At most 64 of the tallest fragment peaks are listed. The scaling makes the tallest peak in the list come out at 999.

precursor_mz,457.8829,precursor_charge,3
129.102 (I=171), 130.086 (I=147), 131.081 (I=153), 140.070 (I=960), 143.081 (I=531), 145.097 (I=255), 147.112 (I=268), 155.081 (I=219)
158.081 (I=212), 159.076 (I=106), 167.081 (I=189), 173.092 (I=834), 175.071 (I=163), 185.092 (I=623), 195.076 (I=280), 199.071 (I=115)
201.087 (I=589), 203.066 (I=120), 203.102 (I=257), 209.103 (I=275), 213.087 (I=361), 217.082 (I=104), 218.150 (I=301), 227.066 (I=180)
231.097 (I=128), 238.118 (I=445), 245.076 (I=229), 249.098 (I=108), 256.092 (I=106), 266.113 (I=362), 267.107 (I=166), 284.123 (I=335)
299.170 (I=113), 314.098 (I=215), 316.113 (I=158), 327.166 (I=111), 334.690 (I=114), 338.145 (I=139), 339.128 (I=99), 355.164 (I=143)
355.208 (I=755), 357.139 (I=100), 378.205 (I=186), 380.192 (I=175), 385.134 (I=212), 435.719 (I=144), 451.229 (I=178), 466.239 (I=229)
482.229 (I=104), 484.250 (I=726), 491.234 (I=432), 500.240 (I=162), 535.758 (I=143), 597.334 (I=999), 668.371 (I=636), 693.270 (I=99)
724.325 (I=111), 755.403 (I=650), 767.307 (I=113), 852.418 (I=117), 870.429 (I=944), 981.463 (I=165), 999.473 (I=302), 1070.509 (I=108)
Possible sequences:
#1 ETAAEDSALEHAK	firm, 99%
Modifications: none
Formula: C56H90N16O24
Precursor error: -3.3 ppm
Matched intensity: 75%
Backbone bonds with an ion: 11 of 12
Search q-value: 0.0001
Source protein: Uncharacterized protein (MARPO_0083s0092, A0A2R6WJV3)
Residues: 396-408
Stretches of unproven order: E1-T2
Identified fragments: 597.334: y5; 870.429: y8; 173.092: int. TA; 355.208: y3; 484.250: y4; 755.403: y7; 668.371: y6; 201.087: int. AE; 143.081: int. AA; 491.234: y9-18^2+; 213.087: b2-18; 284.123: b3-18; 999.473: y9; 218.150: y2; 209.103: int. HA; 147.112: y1; 203.102: a2; 145.097: int. TA-28; 245.076: int. ED; 466.239: y4-18; 155.081: int. TA-18; 378.205: y7^2+; 227.066: int. ED-18; 451.229: int. ALEH; 380.192: int. LEH; 129.102: y1-18; 267.107: int. EH; 981.463: y9-18; 175.071: int. DS-28; 500.240: y9^2+; 316.113: int. AED; 131.081: int. SA-28; 130.086: y1-17; 435.719: y8^2+; 355.164: b4-18; 535.758: y10^2+; 338.145: int. EHA; 231.097: b2; 203.066: int. DS; 852.418: y8-18; 334.690: y6^2+; 299.170: y5^2+; 1070.509: y10; 249.098: int. EH-18; 159.076: int. SA; 217.082: int. ED-28

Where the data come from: Taxon: Marchantia polymorpha. Enzyme used for proteolysis: trypsin. For these measurements the instrument was Orbitrap Exploris 480 and fragmentation was done by HCD.